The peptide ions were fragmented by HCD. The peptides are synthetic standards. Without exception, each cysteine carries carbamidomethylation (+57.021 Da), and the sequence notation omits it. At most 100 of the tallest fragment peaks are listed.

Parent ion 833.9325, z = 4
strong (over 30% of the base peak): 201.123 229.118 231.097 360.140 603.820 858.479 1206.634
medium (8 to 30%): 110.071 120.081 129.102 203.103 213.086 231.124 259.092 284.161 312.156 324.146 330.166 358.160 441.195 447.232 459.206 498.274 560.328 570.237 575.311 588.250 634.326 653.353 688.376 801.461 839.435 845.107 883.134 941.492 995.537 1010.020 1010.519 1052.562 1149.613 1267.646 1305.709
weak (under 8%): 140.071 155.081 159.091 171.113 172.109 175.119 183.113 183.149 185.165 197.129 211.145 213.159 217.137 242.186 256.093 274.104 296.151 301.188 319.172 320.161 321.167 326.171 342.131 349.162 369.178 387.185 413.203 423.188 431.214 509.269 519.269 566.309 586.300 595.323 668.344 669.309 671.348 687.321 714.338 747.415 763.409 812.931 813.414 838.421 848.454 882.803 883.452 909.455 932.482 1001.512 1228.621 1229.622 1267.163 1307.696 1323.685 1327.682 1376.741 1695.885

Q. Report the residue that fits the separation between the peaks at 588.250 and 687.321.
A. gap=99.071; residue=valine (V); residue mass=99.068

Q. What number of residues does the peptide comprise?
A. Number of residues: 31.

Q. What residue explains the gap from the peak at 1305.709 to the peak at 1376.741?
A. It works out to 71.032, which fits alanine (A) (residue mass 71.037).

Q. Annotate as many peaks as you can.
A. y1 +R = 175.119, y3 +SG = 319.172, y4 +Q = 447.232, y6 +QL = 688.376, y7 +I = 801.461, y8 +G = 858.479, y9 +H = 995.537, y9²⁺ = 498.274, y10 +G = 1052.562, y11 +P = 1149.613, y11²⁺ = 575.311, y12 +G = 1206.634, y12²⁺ = 603.820, y13 +V = 1305.709, y13²⁺ = 653.353, y14 +A = 1376.741, y16²⁺ +TF = 812.931, y17 +A = 1695.885, y17²⁺ = 848.454, y18²⁺ +W = 941.492, y19²⁺ +H = 1010.020, y24²⁺ = 1267.163, y24³⁺ = 845.107, y25²⁺ +I = 1323.685, y25³⁺ = 882.803, b2 +DL = 229.118, b3 +T = 330.166, b4 +E = 459.206, b5 +E = 588.250, b6 +V = 687.321, y6-NH3 = 671.348, y11-H2O²⁺ = 566.309, y17-H2O²⁺ = 839.435, y18-H2O²⁺ = 932.482, y19-NH3²⁺ = 1001.512, b3-H2O = 312.156, b4-H2O = 441.195, b5-H2O = 570.237, b6-H2O = 669.309, a2 = 201.123, a4 = 431.214, internal GP = 155.081, internal IG = 171.113, internal VI-CO = 185.165, internal TE-CO = 203.103, internal TE-H2O = 213.086, internal VI = 213.159, internal TE = 231.097, internal LK = 242.186, internal GSE-H2O = 256.093, internal EE = 259.092, internal GSE = 274.104, internal HW-CO = 296.151, internal ATF = 320.161, internal HW = 324.146, internal TEE-H2O = 342.131, internal GPGH = 349.162, internal EEV = 358.160, internal TEE = 360.140, internal IGSE = 387.185, imm H = 110.071, imm F = 120.081, imm W = 159.091, y25³⁺+i = 883.134, y19²⁺+i = 1010.519

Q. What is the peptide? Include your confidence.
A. DLTEEVIGSELKHWATFAVGPGHGIQLQSGR
Probability correct: 0.99

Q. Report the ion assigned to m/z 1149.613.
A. The signal at m/z 1149.613 corresponds to y11, namely the last 11 residues (PGHGIQLQSGR), charge 1+.

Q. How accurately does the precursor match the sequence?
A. The calculated value is m/z 833.9310, and the resulting error is +1.8 ppm.

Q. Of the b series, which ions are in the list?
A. b2, b3, b4, b5 and b6.

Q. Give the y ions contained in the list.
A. y1, y3, y4, y6, y7, y8, y9, y10, y11, y12, y13, y14, y16, y17, y18, y19, y24 and y25.